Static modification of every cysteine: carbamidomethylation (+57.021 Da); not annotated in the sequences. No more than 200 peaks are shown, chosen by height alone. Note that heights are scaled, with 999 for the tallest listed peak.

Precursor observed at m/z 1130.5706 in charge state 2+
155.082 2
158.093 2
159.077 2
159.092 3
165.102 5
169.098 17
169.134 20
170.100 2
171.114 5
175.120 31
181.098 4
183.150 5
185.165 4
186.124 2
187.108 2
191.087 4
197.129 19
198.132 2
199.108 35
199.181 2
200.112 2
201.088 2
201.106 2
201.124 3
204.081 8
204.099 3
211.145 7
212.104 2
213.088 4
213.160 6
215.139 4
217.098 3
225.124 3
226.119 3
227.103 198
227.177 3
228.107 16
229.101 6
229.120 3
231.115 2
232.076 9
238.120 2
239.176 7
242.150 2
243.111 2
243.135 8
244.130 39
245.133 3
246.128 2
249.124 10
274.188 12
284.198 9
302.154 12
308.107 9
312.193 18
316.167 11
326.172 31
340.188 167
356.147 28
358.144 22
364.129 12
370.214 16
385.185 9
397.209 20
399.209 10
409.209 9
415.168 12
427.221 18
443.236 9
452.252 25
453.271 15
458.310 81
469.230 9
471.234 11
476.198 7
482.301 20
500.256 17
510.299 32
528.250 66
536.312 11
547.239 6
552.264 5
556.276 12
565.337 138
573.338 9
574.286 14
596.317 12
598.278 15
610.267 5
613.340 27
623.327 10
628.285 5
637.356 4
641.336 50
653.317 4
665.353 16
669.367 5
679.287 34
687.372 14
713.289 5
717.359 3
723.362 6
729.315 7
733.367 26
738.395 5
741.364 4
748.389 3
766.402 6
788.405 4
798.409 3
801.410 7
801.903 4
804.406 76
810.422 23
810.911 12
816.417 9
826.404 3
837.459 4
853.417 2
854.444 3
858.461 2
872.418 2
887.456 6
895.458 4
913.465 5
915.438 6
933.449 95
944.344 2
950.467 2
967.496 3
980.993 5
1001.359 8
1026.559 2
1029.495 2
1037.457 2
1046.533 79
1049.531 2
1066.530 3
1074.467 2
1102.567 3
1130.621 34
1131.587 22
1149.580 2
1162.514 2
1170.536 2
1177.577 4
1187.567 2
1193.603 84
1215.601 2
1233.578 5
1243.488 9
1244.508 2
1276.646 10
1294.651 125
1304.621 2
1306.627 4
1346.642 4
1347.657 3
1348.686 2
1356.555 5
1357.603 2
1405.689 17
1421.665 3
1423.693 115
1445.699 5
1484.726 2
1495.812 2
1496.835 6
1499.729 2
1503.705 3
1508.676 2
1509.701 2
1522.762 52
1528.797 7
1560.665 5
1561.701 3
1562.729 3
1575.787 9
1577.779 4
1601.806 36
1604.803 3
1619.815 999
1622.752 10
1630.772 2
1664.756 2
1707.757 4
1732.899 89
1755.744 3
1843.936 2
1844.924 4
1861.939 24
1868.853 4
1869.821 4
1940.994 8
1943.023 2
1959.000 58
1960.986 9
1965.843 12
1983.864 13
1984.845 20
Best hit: LGMPELPVETFIEACDALVR
Match confidence: 0.99
Competing matches: none
PTMs: only the fixed ones | Molecular formula: C100H162N24O31S2 | Matched intensity: 74% | Backbone bonds with an ion: 17 of 19 | Neutral mass: 2259.127 Da | Order not shown by the fragments: L1-G2, A17-L18
Peak identities: 158.093 [y1-NH3]; 169.134 [int PV-CO]; 171.114 [b2]; 175.120 [y1]; 183.150 [int LP-CO]; 185.165 [int LV-CO]; 197.129 [int PV]; 198.132 [int PV isotope]; 199.108 [int PE-CO]; 200.112 [int PE-CO isotope]; 201.088 [int EA]; 201.106 [int MP-CO]; 201.124 [int VE-CO]; 204.081 [int AC-CO]; 211.145 [int LP]; 213.160 [int LV]; 215.139 [int EL-CO]; 225.124 [int EL-H2O]; 227.103 [int PE]; 228.107 [int PE isotope]; 229.101 [int MP]; 229.120 [int VE]; 231.115 [int TF-H2O]; 232.076 [int AC]; 243.135 [int EL]; 249.124 [int TF]; 274.188 [y2]; 284.198 [int ALV]; 302.154 [b3]; 326.172 [int PVE]; 340.188 [int PEL]; 358.144 [int MPE]; 399.209 [b4]; 415.168 [int GMPE]; 427.221 [int PVET]; 458.310 [y4]; 500.256 [a5]; 528.250 [b5]; 536.312 [int PELPV]; 573.338 [y5]; 574.286 [int PVETF]; 613.340 [a6]; 623.327 [b6-H2O]; 641.336 [b6]; 665.353 [int PELPVE]; 687.372 [int PVETFI]; 733.367 [y6]; 738.395 [b7]; 801.410 [y14-H2O++]; 804.406 [y7]; 837.459 [b8]; 915.438 [y8-H2O]; 933.449 [y8]; 1046.533 [y9]; 1049.531 [b10-H2O]; 1193.603 [y10]; 1276.646 [y11-H2O]; 1294.651 [y11]; 1405.689 [y12-H2O]; 1423.693 [y12]; 1522.762 [y13]; 1601.806 [y14-H2O]; 1619.815 [y14]; 1732.899 [y15]; 1843.936 [y16-H2O]; 1844.924 [y16-NH3]; 1861.939 [y16]; 1940.994 [y17-H2O]; 1959.000 [y17]

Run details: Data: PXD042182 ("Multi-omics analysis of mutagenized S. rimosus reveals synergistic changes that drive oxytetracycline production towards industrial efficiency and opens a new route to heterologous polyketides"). The sample is from Streptomyces rimosus subsp. rimosus. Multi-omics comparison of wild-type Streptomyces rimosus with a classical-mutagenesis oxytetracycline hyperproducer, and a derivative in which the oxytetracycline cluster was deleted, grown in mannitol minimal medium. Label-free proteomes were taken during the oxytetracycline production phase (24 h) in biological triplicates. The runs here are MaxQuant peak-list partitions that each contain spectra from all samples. Recorded for this sample: material: cells. The protein sample was treated with trypsin for digestion. Note that the instrument was Q Exactive HF. Multiply charged fragments may be listed at their singly charged m/z, since the data were charge-deconvoluted.